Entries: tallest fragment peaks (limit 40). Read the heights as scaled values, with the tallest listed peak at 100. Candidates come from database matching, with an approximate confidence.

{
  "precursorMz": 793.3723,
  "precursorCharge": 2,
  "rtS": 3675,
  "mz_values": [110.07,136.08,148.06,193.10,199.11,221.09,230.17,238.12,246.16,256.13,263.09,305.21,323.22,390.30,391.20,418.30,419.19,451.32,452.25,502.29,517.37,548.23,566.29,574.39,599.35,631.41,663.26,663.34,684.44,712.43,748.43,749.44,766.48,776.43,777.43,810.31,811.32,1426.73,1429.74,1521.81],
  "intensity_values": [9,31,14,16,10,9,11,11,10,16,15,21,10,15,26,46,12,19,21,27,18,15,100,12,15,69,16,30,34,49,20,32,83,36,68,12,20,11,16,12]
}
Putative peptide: [TMTpro]-M[Oxidation]NPLPTGYEDE
Match confidence: almost certain, 99%
Modifications: a TMTpro tag on the N-terminus and oxidation on M1; Chemical formula: C62[13C]7H105N13[15N]2O25S; Intensity explained: 45%; Bonds covered: 6 of 10; Species: Rattus norvegicus; Measured neutral mass: 1584.730 Da; Termini: one end was not made by the enzyme; Residues the ladder does not order: P5-E9
Labelled peaks: 136.08 = imm. Y, 148.06 = y1, 238.12 = PTG-H2O internal, 256.13 = PTG internal, 263.09 = y2, 305.21 = cleaved tag, 419.19 = PTGY internal, 452.25 = b1, 502.29 = b2-CH4SO, 548.23 = PTGYE internal, 566.29 = b2, 599.35 = b3-CH4SO, 663.26 = PTGYED internal, 663.34 = b3, 712.43 = b4-CH4SO, 748.43 = a4, 776.43 = b4, 810.31 = y7

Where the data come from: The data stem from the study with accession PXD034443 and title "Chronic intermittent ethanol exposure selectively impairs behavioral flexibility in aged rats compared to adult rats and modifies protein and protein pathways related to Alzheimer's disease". Biological source: Rattus norvegicus. Sample details: material: hippocampus; time: aged (70 weeks old at start); tmt mix: ethanol gavage and water gavage rats; fraction: 17. The proteins had been digested by trypsin. Note that the instrument was Q Exactive HF.